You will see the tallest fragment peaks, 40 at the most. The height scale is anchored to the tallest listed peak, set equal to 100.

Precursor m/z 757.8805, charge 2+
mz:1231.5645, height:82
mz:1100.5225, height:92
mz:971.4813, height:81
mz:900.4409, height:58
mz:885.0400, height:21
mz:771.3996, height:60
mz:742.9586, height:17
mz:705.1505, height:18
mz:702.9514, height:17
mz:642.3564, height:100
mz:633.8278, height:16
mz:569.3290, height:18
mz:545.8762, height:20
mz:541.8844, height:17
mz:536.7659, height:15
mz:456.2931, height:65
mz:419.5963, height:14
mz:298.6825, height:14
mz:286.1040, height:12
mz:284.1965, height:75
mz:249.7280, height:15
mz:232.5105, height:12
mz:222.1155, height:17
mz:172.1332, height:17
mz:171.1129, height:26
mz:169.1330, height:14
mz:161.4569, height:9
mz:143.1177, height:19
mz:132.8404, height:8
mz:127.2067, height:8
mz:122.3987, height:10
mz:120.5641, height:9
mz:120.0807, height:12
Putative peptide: GLLMEAEEGEPIAR
Probability: 99%
Precursor error: +1.2 ppm
Share of listed intensity explained: 66%
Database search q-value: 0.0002
From protein: Tubulin like (THSYN_09885, A0A2K8U851)
Organism: Candidatus Thiodictyon
Order taken from the database: G1-L2, G9-E10, P11-R14
Assigned peaks: 143.1177 is a2, 171.1129 is b2, 284.1965 is b3, 456.2931 is y4, 642.3564 is y6, 771.3996 is y7, 900.4409 is y8, 971.4813 is y9, 1100.5225 is y10, 1231.5645 is y11

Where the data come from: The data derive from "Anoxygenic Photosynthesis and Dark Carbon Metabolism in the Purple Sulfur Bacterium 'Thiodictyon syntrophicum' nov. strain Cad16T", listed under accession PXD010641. This sample is of Candidatus Thiodictyon syntrophicum str. Cad16 origin. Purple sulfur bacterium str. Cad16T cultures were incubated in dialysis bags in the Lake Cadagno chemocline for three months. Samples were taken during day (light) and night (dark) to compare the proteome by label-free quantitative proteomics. Sample conditions: strain: Cad16T; genome: GCA_002813775.1; material: cells from in situ dialysis bag culture; medium: autotrophic Pfennig's medium II; setting: Lake Cadagno chemocline, in situ. Digestion was done with trypsin. Fragmentation was carried out by HCD, with Q Exactive as the instrument.